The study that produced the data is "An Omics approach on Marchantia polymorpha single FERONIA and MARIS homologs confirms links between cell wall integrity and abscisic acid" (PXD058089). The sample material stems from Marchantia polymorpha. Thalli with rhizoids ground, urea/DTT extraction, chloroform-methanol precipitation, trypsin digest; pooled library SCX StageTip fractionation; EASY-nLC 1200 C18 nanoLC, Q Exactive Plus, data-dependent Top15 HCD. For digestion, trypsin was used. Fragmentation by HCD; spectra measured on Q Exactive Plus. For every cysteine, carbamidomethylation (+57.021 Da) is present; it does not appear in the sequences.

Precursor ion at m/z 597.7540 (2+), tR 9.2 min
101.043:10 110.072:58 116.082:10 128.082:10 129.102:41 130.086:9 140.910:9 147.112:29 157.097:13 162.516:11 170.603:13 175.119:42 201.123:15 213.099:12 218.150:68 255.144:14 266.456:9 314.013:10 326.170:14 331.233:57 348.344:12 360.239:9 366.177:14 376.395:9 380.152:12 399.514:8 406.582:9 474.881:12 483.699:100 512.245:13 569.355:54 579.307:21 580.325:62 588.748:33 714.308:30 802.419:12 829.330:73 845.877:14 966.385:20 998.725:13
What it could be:
1) EVHDSDSSYR - confident
Modified residues: none
Theoretical neutral mass: 1193.4949 Da
Precursor error: -1.2 ppm
Bond coverage: 5 of 9
Precursor neutral mass: 1193.493 Da
Stretches of unproven order: E1-V2, S5-D6, S7-Y9
Matched peaks: 175.119 is y1, 512.245 is y4, 714.308 is y6, 829.330 is y7, 966.385 is y8, 483.699 is y8^2, 366.177 is b3, 201.123 is a2, 588.748 is precursor-18^2, 110.072 is Imm-H